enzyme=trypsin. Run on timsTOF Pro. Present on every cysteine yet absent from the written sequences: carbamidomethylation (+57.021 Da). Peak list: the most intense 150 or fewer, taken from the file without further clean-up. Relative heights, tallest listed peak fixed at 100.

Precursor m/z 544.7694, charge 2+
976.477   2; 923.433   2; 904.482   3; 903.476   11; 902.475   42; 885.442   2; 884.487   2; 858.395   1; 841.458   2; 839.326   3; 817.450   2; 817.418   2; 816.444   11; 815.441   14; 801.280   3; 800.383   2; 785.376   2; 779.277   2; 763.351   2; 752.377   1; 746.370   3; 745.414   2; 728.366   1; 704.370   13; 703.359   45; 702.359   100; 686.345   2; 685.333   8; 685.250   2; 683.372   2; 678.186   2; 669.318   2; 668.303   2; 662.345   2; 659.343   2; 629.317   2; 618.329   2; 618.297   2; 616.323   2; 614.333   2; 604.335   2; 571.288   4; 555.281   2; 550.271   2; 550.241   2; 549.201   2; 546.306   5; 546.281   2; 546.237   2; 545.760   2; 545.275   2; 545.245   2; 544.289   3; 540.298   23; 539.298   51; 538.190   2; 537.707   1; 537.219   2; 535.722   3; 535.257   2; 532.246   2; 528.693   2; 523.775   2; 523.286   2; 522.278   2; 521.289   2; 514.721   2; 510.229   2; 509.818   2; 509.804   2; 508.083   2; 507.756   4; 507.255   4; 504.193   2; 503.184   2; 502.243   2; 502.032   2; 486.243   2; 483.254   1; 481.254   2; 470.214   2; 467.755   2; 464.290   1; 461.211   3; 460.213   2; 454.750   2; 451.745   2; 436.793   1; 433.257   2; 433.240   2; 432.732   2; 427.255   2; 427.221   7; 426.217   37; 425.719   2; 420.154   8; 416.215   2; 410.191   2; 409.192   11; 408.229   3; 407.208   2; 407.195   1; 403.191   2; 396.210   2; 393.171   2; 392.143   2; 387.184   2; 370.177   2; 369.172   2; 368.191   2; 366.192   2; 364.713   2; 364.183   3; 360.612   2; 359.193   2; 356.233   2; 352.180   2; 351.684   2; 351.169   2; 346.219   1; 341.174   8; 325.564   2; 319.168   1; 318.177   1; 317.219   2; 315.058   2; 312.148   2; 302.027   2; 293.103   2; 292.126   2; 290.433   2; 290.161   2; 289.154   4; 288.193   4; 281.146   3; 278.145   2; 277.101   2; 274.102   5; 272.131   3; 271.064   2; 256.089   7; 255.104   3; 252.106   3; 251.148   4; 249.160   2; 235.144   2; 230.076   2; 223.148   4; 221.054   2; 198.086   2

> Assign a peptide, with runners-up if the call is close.
GESIYLHNR - near certain

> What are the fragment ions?
702.359: y5
539.298: y4
703.359: y5 isotope
902.475: y7
426.217: y3
540.298: y4 isotope
815.441: y6
816.444: y6 isotope
903.476: y7 isotope
409.192: y3-NH3
685.333: y5-NH3
427.221: y3 isotope
256.089: b3-H2O
274.102: b3
507.255: y8-H2O++
507.756: y8-H2O++ isotope
251.148: int(LH)
289.154: y2
408.229: y6++
904.482: y7 2nd isotope
272.131: y2-NH3
364.183: int(SIY)
252.106: int(HN)
351.684: y5++
369.172: b4-H2O
817.450: y6 2nd isotope
451.745: y7++
885.442: y7-NH3
522.278: y4-NH3
800.383: b7
532.246: b5-H2O
387.184: b4
550.241: b5
521.289: y4-H2O